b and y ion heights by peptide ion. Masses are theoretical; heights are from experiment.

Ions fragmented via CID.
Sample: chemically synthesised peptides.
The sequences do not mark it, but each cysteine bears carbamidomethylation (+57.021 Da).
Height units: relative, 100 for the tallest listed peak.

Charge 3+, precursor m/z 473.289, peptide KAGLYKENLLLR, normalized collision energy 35
<peaks>
m/z 175.119 intensiteit 2.4 "y(1)"
m/z 200.139 intensiteit 1.3 "b(2)"
m/z 201.147 intensiteit 0.6 "y(3) 2+"
m/z 257.161 intensiteit 0.4 "b(3)"
m/z 257.689 intensiteit 0.4 "y(4) 2+"
m/z 267.158 intensiteit 0.2 "b(5) 2+"
m/z 288.203 intensiteit 6.7 "y(2)"
m/z 331.205 intensiteit 0.3 "b(6) 2+"
m/z 370.245 intensiteit 2.0 "b(4)"
m/z 379.232 intensiteit 0.6 "y(6) 2+"
m/z 395.727 intensiteit 1.8 "b(7) 2+"
m/z 401.287 intensiteit 13.5 "y(3)"
m/z 443.279 intensiteit 2.8 "y(7) 2+"
m/z 452.748 intensiteit 1.9 "b(8) 2+"
m/z 509.290 intensiteit 1.6 "b(9) 2+"
m/z 514.371 intensiteit 5.6 "y(4)"
m/z 524.811 intensiteit 5.8 "y(8) 2+"
m/z 533.308 intensiteit 3.8 "b(5)"
m/z 565.832 intensiteit 0.6 "b(10) 2+"
m/z 581.353 intensiteit 2.5 "y(9) 2+"
m/z 609.864 intensiteit 48.6 "y(10) 2+"
m/z 622.374 intensiteit 1.0 "b(11) 2+"
m/z 628.414 intensiteit 8.5 "y(5)"
m/z 645.382 intensiteit 100.0 "y(11) 2+"
m/z 661.403 intensiteit 3.4 "b(6)"
m/z 757.457 intensiteit 7.4 "y(6)"
m/z 790.446 intensiteit 0.6 "b(7)"
m/z 885.552 intensiteit 2.2 "y(7)"
m/z 904.489 intensiteit 0.1 "b(8)"
m/z 1017.573 intensiteit 0.1 "b(9)"
m/z 1048.615 intensiteit 0.5 "y(8)"
m/z 1161.699 intensiteit 0.1 "y(9)"
</peaks>

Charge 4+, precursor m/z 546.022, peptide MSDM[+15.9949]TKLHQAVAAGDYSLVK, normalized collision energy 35
<peaks>
m/z 180.136 intensiteit 0.9 "y(3) 2+"
m/z 219.080 intensiteit 7.9 "b(2)"
m/z 223.652 intensiteit 3.9 "y(4) 2+"
m/z 246.181 intensiteit 6.1 "y(2)"
m/z 305.184 intensiteit 14.4 "y(5) 2+"
m/z 320.814 intensiteit 1.6 "b(8) 3+"
m/z 334.107 intensiteit 4.5 "b(3)"
m/z 359.265 intensiteit 13.1 "y(3)"
m/z 362.697 intensiteit 13.6 "y(6) 2+"
m/z 363.500 intensiteit 5.8 "b(9) 3+"
m/z 387.179 intensiteit 18.4 "b(10) 3+"
m/z 391.208 intensiteit 36.3 "y(7) 2+"
m/z 412.188 intensiteit 2.8 "b(7) 2+"
m/z 420.202 intensiteit 41.4 "b(11) 3+"
m/z 426.727 intensiteit 49.2 "y(8) 2+"
m/z 443.881 intensiteit 59.3 "b(12) 3+"
m/z 446.297 intensiteit 53.4 "y(4)"
m/z 453.574 intensiteit 18.5 "y(13) 3+"
m/z 462.245 intensiteit 38.1 "y(9) 2+"
m/z 467.560 intensiteit 77.1 "b(13) 3+"
m/z 480.717 intensiteit 16.7 "b(8) 2+"
m/z 481.142 intensiteit 26.6 "b(4)"
m/z 486.567 intensiteit 36.4 "b(14) 3+"
m/z 491.268 intensiteit 8.5 "y(14) 3+"
m/z 511.779 intensiteit 7.8 "y(10) 2+"
m/z 524.910 intensiteit 100.0 "b(15) 3+"
m/z 533.967 intensiteit 41.3 "y(15) 3+"
m/z 579.264 intensiteit 26.3 "b(16) 3+"
m/z 580.265 intensiteit 14.8 "b(10) 2+"
m/z 582.190 intensiteit 1.5 "b(5)"
m/z 608.275 intensiteit 15.6 "b(17) 3+"
m/z 609.361 intensiteit 38.0 "y(5)"
m/z 611.327 intensiteit 7.3 "y(12) 2+"
m/z 616.661 intensiteit 1.2 "y(17) 3+"
m/z 629.800 intensiteit 65.6 "b(11) 2+"
m/z 665.318 intensiteit 89.2 "b(12) 2+"
m/z 679.857 intensiteit 15.6 "y(13) 2+"
m/z 684.014 intensiteit 73.4 "y(19) 3+"
m/z 700.837 intensiteit 90.3 "b(13) 2+"
m/z 710.285 intensiteit 5.3 "b(6)"
m/z 724.388 intensiteit 24.2 "y(6)"
m/z 729.347 intensiteit 22.7 "b(14) 2+"
m/z 736.399 intensiteit 5.9 "y(14) 2+"
m/z 781.409 intensiteit 74.3 "y(7)"
m/z 786.861 intensiteit 56.7 "b(15) 2+"
m/z 800.446 intensiteit 6.3 "y(15) 2+"
m/z 823.369 intensiteit 1.4 "b(7)"
m/z 850.970 intensiteit 5.9 "y(16) 2+"
m/z 852.446 intensiteit 18.1 "y(8)"
m/z 868.393 intensiteit 34.3 "b(16) 2+"
m/z 911.909 intensiteit 2.3 "b(17) 2+"
m/z 923.483 intensiteit 19.6 "y(9)"
m/z 924.488 intensiteit 9.1 "y(17) 2+"
m/z 968.451 intensiteit 10.1 "b(18) 2+"
m/z 1022.552 intensiteit 2.1 "y(10)"
m/z 1358.706 intensiteit 0.6 "y(13)"
</peaks>

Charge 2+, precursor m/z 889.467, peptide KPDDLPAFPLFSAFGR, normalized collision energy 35
<peaks>
m/z 341.182 intensiteit 3.6 "b(3)"
m/z 379.209 intensiteit 1.1 "y(3)"
m/z 447.745 intensiteit 0.1 "y(8) 2+"
m/z 450.246 intensiteit 1.4 "y(4)"
m/z 456.209 intensiteit 9.5 "b(4)"
m/z 491.256 intensiteit 0.2 "b(9) 2+"
m/z 521.279 intensiteit 0.2 "y(9) 2+"
m/z 537.278 intensiteit 2.8 "y(5)"
m/z 547.798 intensiteit 0.1 "b(10) 2+"
m/z 569.293 intensiteit 27.5 "b(5)"
m/z 605.324 intensiteit 1.6 "y(11) 2+"
m/z 621.332 intensiteit 0.2 "b(11) 2+"
m/z 661.866 intensiteit 0.4 "y(12) 2+"
m/z 666.346 intensiteit 1.2 "b(6)"
m/z 684.346 intensiteit 2.6 "y(6)"
m/z 700.366 intensiteit 0.1 "b(13) 2+"
m/z 719.380 intensiteit 0.7 "y(13) 2+"
m/z 737.383 intensiteit 3.8 "b(7)"
m/z 776.893 intensiteit 0.3 "y(14) 2+"
m/z 797.430 intensiteit 1.3 "y(7)"
m/z 802.411 intensiteit 0.2 "b(15) 2+"
m/z 825.420 intensiteit 7.6 "y(15) 2+"
m/z 884.451 intensiteit 0.6 "b(8)"
m/z 894.483 intensiteit 18.7 "y(8)"
m/z 981.504 intensiteit 0.5 "b(9)"
m/z 1041.552 intensiteit 10.2 "y(9)"
m/z 1094.588 intensiteit 1.4 "b(10)"
m/z 1112.589 intensiteit 5.5 "y(10)"
m/z 1209.641 intensiteit 100.0 "y(11)"
m/z 1241.656 intensiteit 1.6 "b(11)"
m/z 1322.726 intensiteit 22.7 "y(12)"
m/z 1328.688 intensiteit 0.8 "b(12)"
m/z 1399.726 intensiteit 0.7 "b(13)"
m/z 1437.753 intensiteit 12.3 "y(13)"
m/z 1546.794 intensiteit 0.6 "b(14)"
m/z 1552.779 intensiteit 9.4 "y(14)"
m/z 1603.816 intensiteit 0.7 "b(15)"
m/z 1649.832 intensiteit 3.2 "y(15)"
</peaks>

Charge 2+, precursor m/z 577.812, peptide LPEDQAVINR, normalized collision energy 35
<peaks>
m/z 175.119 intensiteit 0.8 "y(1)"
m/z 211.144 intensiteit 2.3 "b(2)"
m/z 289.162 intensiteit 5.0 "y(2)"
m/z 340.187 intensiteit 2.5 "b(3)"
m/z 350.709 intensiteit 0.1 "y(6) 2+"
m/z 402.246 intensiteit 15.2 "y(3)"
m/z 408.222 intensiteit 0.1 "y(7) 2+"
m/z 455.214 intensiteit 6.5 "b(4)"
m/z 472.743 intensiteit 1.0 "y(8) 2+"
m/z 501.314 intensiteit 10.2 "y(4)"
m/z 521.270 intensiteit 100.0 "y(9) 2+"
m/z 572.352 intensiteit 9.3 "y(5)"
m/z 583.272 intensiteit 0.4 "b(5)"
m/z 654.309 intensiteit 2.6 "b(6)"
m/z 700.410 intensiteit 10.0 "y(6)"
m/z 753.378 intensiteit 4.6 "b(7)"
m/z 815.437 intensiteit 12.4 "y(7)"
m/z 866.462 intensiteit 2.1 "b(8)"
m/z 944.480 intensiteit 14.6 "y(8)"
m/z 980.505 intensiteit 1.0 "b(9)"
m/z 1041.532 intensiteit 2.8 "y(9)"
</peaks>

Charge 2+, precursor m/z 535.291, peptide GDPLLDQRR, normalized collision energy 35
<peaks>
m/z 173.056 intensiteit 0.1 "b(2)"
m/z 175.119 intensiteit 0.8 "y(1)"
m/z 270.108 intensiteit 0.2 "b(3)"
m/z 287.656 intensiteit 0.2 "y(4) 2+"
m/z 331.220 intensiteit 0.1 "y(2)"
m/z 344.198 intensiteit 0.4 "y(5) 2+"
m/z 383.193 intensiteit 0.5 "b(4)"
m/z 400.741 intensiteit 0.2 "y(6) 2+"
m/z 449.267 intensiteit 100.0 "y(7) 2+"
m/z 459.279 intensiteit 6.9 "y(3)"
m/z 496.277 intensiteit 1.0 "b(5)"
m/z 506.780 intensiteit 0.1 "y(8) 2+"
m/z 574.306 intensiteit 0.4 "y(4)"
m/z 611.304 intensiteit 2.5 "b(6)"
m/z 687.390 intensiteit 0.2 "y(5)"
m/z 739.362 intensiteit 0.1 "b(7)"
m/z 800.474 intensiteit 0.1 "y(6)"
m/z 895.463 intensiteit 0.7 "b(8)"
m/z 897.526 intensiteit 0.1 "y(7)"
</peaks>

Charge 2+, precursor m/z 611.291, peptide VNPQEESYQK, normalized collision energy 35
<peaks>
m/z 214.119 intensiteit 16.8 "b(2)"
m/z 275.171 intensiteit 0.7 "y(2)"
m/z 311.171 intensiteit 0.3 "b(3)"
m/z 438.235 intensiteit 3.5 "y(3)"
m/z 439.230 intensiteit 1.8 "b(4)"
m/z 456.209 intensiteit 0.4 "y(7) 2+"
m/z 525.267 intensiteit 9.0 "y(4)"
m/z 561.757 intensiteit 13.0 "y(9) 2+"
m/z 568.273 intensiteit 3.6 "b(5)"
m/z 654.309 intensiteit 8.1 "y(5)"
m/z 697.315 intensiteit 4.8 "b(6)"
m/z 783.352 intensiteit 10.7 "y(6)"
m/z 784.347 intensiteit 5.6 "b(7)"
m/z 911.411 intensiteit 2.9 "y(7)"
m/z 947.411 intensiteit 1.2 "b(8)"
m/z 1008.463 intensiteit 100.0 "y(8)"
m/z 1075.469 intensiteit 3.9 "b(9)"
m/z 1122.506 intensiteit 0.7 "y(9)"
</peaks>

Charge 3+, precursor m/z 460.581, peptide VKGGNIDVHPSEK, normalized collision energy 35
<peaks>
m/z 147.113 intensiteit 1.6 "y(1)"
m/z 182.097 intensiteit 0.1 "y(3) 2+"
m/z 228.171 intensiteit 9.5 "b(2)"
m/z 230.624 intensiteit 0.6 "y(4) 2+"
m/z 276.155 intensiteit 2.0 "y(2)"
m/z 285.174 intensiteit 0.6 "b(6) 2+"
m/z 285.192 intensiteit 0.6 "b(3)"
m/z 299.153 intensiteit 6.5 "y(5) 2+"
m/z 342.214 intensiteit 4.1 "b(4)"
m/z 342.687 intensiteit 4.1 "b(7) 2+"
m/z 348.687 intensiteit 66.7 "y(6) 2+"
m/z 363.187 intensiteit 3.1 "y(3)"
m/z 406.201 intensiteit 1.9 "y(7) 2+"
m/z 456.257 intensiteit 0.1 "b(5)"
m/z 460.240 intensiteit 0.2 "y(4)"
m/z 460.751 intensiteit 0.2 "b(9) 2+"
m/z 509.277 intensiteit 0.4 "b(10) 2+"
m/z 519.764 intensiteit 2.0 "y(9) 2+"
m/z 548.275 intensiteit 3.7 "y(10) 2+"
m/z 552.793 intensiteit 1.0 "b(11) 2+"
m/z 569.341 intensiteit 3.9 "b(6)"
m/z 576.786 intensiteit 100.0 "y(11) 2+"
m/z 597.299 intensiteit 8.5 "y(5)"
m/z 617.315 intensiteit 13.1 "b(12) 2+"
m/z 640.833 intensiteit 10.2 "y(12) 2+"
m/z 684.367 intensiteit 34.0 "b(7)"
m/z 696.367 intensiteit 6.2 "y(6)"
m/z 783.436 intensiteit 3.3 "b(8)"
m/z 811.394 intensiteit 10.3 "y(7)"
m/z 920.495 intensiteit 0.8 "b(9)"
m/z 924.479 intensiteit 1.0 "y(8)"
m/z 1038.521 intensiteit 0.1 "y(9)"
m/z 1152.564 intensiteit 0.1 "y(11)"
</peaks>

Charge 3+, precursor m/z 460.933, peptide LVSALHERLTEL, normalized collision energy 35
<peaks>
m/z 132.102 intensiteit 0.2 "y(1)"
m/z 213.160 intensiteit 9.8 "b(2)"
m/z 261.145 intensiteit 0.4 "y(2)"
m/z 300.192 intensiteit 0.4 "b(3)"
m/z 311.190 intensiteit 0.2 "b(6) 2+"
m/z 316.192 intensiteit 0.1 "y(5) 2+"
m/z 362.192 intensiteit 0.3 "y(3)"
m/z 371.229 intensiteit 0.3 "b(4)"
m/z 380.714 intensiteit 0.1 "y(6) 2+"
m/z 449.243 intensiteit 2.4 "y(7) 2+"
m/z 453.761 intensiteit 0.1 "b(8) 2+"
m/z 475.276 intensiteit 0.1 "y(4)"
m/z 484.313 intensiteit 0.1 "b(5)"
m/z 505.785 intensiteit 1.2 "y(8) 2+"
m/z 510.303 intensiteit 1.0 "b(9) 2+"
m/z 541.304 intensiteit 2.0 "y(9) 2+"
m/z 560.827 intensiteit 0.7 "b(10) 2+"
m/z 584.820 intensiteit 100.0 "y(10) 2+"
m/z 621.372 intensiteit 0.1 "b(6)"
m/z 625.349 intensiteit 22.6 "b(11) 2+"
m/z 631.377 intensiteit 0.4 "y(5)"
m/z 634.354 intensiteit 9.5 "y(11) 2+"
m/z 750.414 intensiteit 0.1 "b(7)"
m/z 760.420 intensiteit 0.7 "y(6)"
m/z 897.479 intensiteit 0.3 "y(7)"
m/z 906.516 intensiteit 0.1 "b(8)"
m/z 1010.563 intensiteit 0.1 "y(8)"
</peaks>

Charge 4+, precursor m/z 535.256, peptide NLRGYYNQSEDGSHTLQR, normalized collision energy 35
<peaks>
m/z 152.092 intensiteit 0.1 "y(2) 2+"
m/z 175.119 intensiteit 1.1 "y(1)"
m/z 221.132 intensiteit 0.5 "b(4) 2+"
m/z 228.134 intensiteit 3.5 "b(2)"
m/z 259.158 intensiteit 0.6 "y(4) 2+"
m/z 302.664 intensiteit 2.4 "b(5) 2+"
m/z 303.178 intensiteit 2.5 "y(2)"
m/z 327.688 intensiteit 1.4 "y(5) 2+"
m/z 348.169 intensiteit 1.3 "y(9) 3+"
m/z 371.204 intensiteit 2.8 "y(6) 2+"
m/z 377.179 intensiteit 4.0 "y(10) 3+"
m/z 384.195 intensiteit 10.3 "b(6) 2+"
m/z 384.235 intensiteit 10.3 "b(3)"
m/z 399.714 intensiteit 14.5 "y(7) 2+"
m/z 416.262 intensiteit 1.7 "y(3)"
m/z 419.865 intensiteit 16.1 "y(11) 3+"
m/z 441.217 intensiteit 17.0 "b(7) 2+"
m/z 441.257 intensiteit 17.0 "b(4)"
m/z 457.228 intensiteit 46.6 "y(8) 2+"
m/z 505.246 intensiteit 75.0 "b(8) 2+"
m/z 512.234 intensiteit 8.4 "y(13) 3+"
m/z 517.309 intensiteit 12.5 "y(4)"
m/z 521.749 intensiteit 43.1 "y(9) 2+"
m/z 548.762 intensiteit 9.9 "b(9) 2+"
m/z 565.265 intensiteit 100.0 "y(10) 2+"
m/z 585.596 intensiteit 1.4 "y(15) 3+"
m/z 604.320 intensiteit 15.8 "b(5)"
m/z 612.615 intensiteit 4.6 "b(16) 3+"
m/z 613.283 intensiteit 6.6 "b(10) 2+"
m/z 629.295 intensiteit 41.7 "y(11) 2+"
m/z 637.630 intensiteit 28.5 "y(16) 3+"
m/z 654.368 intensiteit 3.3 "y(5)"
m/z 655.301 intensiteit 1.7 "b(17) 3+"
m/z 670.797 intensiteit 7.0 "b(11) 2+"
m/z 675.324 intensiteit 2.4 "y(17) 3+"
m/z 686.316 intensiteit 24.5 "y(12) 2+"
m/z 699.308 intensiteit 0.5 "b(12) 2+"
m/z 741.400 intensiteit 0.8 "y(6)"
m/z 767.383 intensiteit 22.2 "b(6)"
m/z 798.422 intensiteit 1.3 "y(7)"
m/z 811.353 intensiteit 0.5 "b(14) 2+"
m/z 849.379 intensiteit 0.5 "y(14) 2+"
m/z 877.890 intensiteit 0.5 "y(15) 2+"
m/z 881.426 intensiteit 7.3 "b(7)"
m/z 913.449 intensiteit 0.8 "y(8)"
m/z 918.419 intensiteit 0.2 "b(16) 2+"
m/z 982.448 intensiteit 0.1 "b(17) 2+"
m/z 1009.485 intensiteit 1.0 "b(8)"
m/z 1012.483 intensiteit 0.2 "y(17) 2+"
m/z 1096.517 intensiteit 0.2 "b(9)"
m/z 1129.523 intensiteit 0.1 "y(10)"
</peaks>

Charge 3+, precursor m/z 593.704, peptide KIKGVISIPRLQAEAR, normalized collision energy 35
<peaks>
m/z 175.119 intensiteit 0.9 "y(1)"
m/z 188.103 intensiteit 0.1 "y(3) 2+"
m/z 214.155 intensiteit 0.2 "b(4) 2+"
m/z 242.186 intensiteit 5.7 "b(2)"
m/z 246.156 intensiteit 23.4 "y(2)"
m/z 320.231 intensiteit 0.4 "b(6) 2+"
m/z 344.193 intensiteit 0.2 "y(6) 2+"
m/z 363.747 intensiteit 0.3 "b(7) 2+"
m/z 370.281 intensiteit 5.9 "b(3)"
m/z 375.199 intensiteit 0.4 "y(3)"
m/z 420.289 intensiteit 0.4 "b(8) 2+"
m/z 422.243 intensiteit 1.3 "y(7) 2+"
m/z 427.303 intensiteit 1.3 "b(4)"
m/z 446.236 intensiteit 1.3 "y(4)"
m/z 468.816 intensiteit 0.5 "b(9) 2+"
m/z 526.371 intensiteit 5.3 "b(5)"
m/z 546.866 intensiteit 1.9 "b(10) 2+"
m/z 570.828 intensiteit 10.8 "y(10) 2+"
m/z 574.294 intensiteit 1.5 "y(5)"
m/z 603.408 intensiteit 0.6 "b(11) 2+"
m/z 627.370 intensiteit 24.4 "y(11) 2+"
m/z 639.455 intensiteit 3.8 "b(6)"
m/z 667.438 intensiteit 1.9 "b(12) 2+"
m/z 676.904 intensiteit 11.7 "y(12) 2+"
m/z 687.378 intensiteit 2.2 "y(6)"
m/z 702.956 intensiteit 1.6 "b(13) 2+"
m/z 705.415 intensiteit 93.3 "y(13) 2+"
m/z 726.487 intensiteit 1.9 "b(7)"
m/z 767.477 intensiteit 42.7 "b(14) 2+"
m/z 769.462 intensiteit 100.0 "y(14) 2+"
m/z 802.996 intensiteit 4.8 "b(15) 2+"
m/z 826.004 intensiteit 51.5 "y(15) 2+"
m/z 839.571 intensiteit 2.9 "b(8)"
m/z 843.480 intensiteit 0.2 "y(7)"
m/z 936.624 intensiteit 0.2 "b(9)"
m/z 940.532 intensiteit 0.5 "y(8)"
m/z 1053.616 intensiteit 0.1 "y(9)"
m/z 1092.725 intensiteit 0.1 "b(10)"
m/z 1140.648 intensiteit 0.1 "y(10)"
m/z 1205.809 intensiteit 0.1 "b(11)"
m/z 1253.732 intensiteit 0.2 "y(11)"
m/z 1333.868 intensiteit 0.1 "b(12)"
m/z 1352.801 intensiteit 0.1 "y(12)"
m/z 1404.905 intensiteit 0.1 "b(13)"
</peaks>